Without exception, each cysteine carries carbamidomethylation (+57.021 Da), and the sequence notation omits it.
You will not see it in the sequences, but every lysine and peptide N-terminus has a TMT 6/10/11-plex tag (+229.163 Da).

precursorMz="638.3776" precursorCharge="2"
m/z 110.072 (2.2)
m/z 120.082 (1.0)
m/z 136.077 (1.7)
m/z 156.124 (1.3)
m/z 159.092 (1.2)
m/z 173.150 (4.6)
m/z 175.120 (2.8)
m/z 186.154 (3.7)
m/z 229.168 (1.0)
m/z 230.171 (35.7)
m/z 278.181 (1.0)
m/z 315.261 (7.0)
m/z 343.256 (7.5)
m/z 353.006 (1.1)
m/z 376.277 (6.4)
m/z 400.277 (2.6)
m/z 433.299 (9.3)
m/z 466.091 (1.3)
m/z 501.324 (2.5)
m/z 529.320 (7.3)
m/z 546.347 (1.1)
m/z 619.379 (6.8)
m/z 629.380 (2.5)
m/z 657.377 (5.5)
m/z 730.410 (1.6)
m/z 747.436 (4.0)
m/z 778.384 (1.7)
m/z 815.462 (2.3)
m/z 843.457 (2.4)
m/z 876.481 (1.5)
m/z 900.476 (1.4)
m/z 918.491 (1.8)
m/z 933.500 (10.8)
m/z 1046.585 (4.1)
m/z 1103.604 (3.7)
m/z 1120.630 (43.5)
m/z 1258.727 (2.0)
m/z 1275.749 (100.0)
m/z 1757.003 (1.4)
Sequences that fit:
* IGEQWGK 99%
Mods: only the fixed ones
Elemental formula: C53[13C]8H96N12[15N]2O15
Calculated mass: 1274.7389 Da
Mass error: +1.4 ppm
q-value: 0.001
Protein: Enoyl-[acyl-carrier-protein] reductase [NADH] (fabI2, Q0K0R0)
Residues: 84-90
Measured neutral mass: 1274.741 Da
Order not shown by the fragments: none
Peaks accounted for: 159.092 W immonium; 230.171 intact tag; 315.261 a1; 343.256 b1; 376.277 y1; 400.277 b2; 433.299 y2; 501.324 a3; 529.320 b3; 619.379 y3; 629.380 parent-H2O(2+); 657.377 b4; 730.410 y4-NH3; 747.436 y4; 815.462 a5; 843.457 b5; 876.481 y5; 900.476 b6; 933.500 y6; 1275.749 parent

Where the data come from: Sample from Cupriavidus necator H16. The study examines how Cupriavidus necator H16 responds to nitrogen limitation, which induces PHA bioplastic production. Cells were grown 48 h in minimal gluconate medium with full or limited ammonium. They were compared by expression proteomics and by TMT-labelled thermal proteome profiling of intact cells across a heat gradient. Sample details: strain: H16; material: cells. Protein cleavage by trypsin. Mass spectrometer used: Q Exactive. Processing: isotope clusters collapsed and converted to charge 1; other peaks left as measured.